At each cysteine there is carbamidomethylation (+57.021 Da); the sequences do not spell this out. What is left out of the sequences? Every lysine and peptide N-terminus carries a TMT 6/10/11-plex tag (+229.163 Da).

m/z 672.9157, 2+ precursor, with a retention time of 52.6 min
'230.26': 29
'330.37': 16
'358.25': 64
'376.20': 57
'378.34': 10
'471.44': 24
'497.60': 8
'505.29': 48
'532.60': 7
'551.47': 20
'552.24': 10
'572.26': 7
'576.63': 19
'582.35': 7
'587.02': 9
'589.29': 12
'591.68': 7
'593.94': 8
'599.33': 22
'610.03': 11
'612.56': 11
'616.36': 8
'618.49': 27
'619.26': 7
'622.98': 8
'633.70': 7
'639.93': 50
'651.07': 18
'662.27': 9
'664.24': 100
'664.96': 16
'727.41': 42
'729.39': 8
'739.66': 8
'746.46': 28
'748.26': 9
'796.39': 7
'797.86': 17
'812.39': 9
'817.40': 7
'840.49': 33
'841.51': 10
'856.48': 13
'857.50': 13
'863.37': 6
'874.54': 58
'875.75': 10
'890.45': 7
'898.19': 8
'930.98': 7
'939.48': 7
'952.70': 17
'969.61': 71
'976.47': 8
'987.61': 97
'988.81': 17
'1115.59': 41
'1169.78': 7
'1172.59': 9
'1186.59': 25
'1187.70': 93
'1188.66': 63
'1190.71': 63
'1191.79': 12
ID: QLQQLEK
Confidence: confident
Alternatives: none
Mods: only the fixed ones
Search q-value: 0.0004
Order not shown by the fragments: none
Fragment assignments:
a(1) 330.37
b(1) 358.25
y(1) 376.20
b(2) 471.44
y(2) 505.29
b(3)-NH3 582.35
b(3) 599.33
y(3) 618.49
precursor-H2O++ 664.24
b(4) 727.41
y(4)-NH3 729.39
y(4) 746.46
b(5) 840.49
b(5) 13C 841.51
y(5)-H2O 856.48
y(5) 874.54
b(6) 969.61
y(6) 987.61
y(6) 13C 988.81

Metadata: The sample was taken from Homo sapiens. Sample conditions: fraction: 5. Peptides were generated by digestion with trypsin. MS instrument: Orbitrap Fusion Lumos | fragmentation: CID. Fragment tolerance: 0.5 m/z.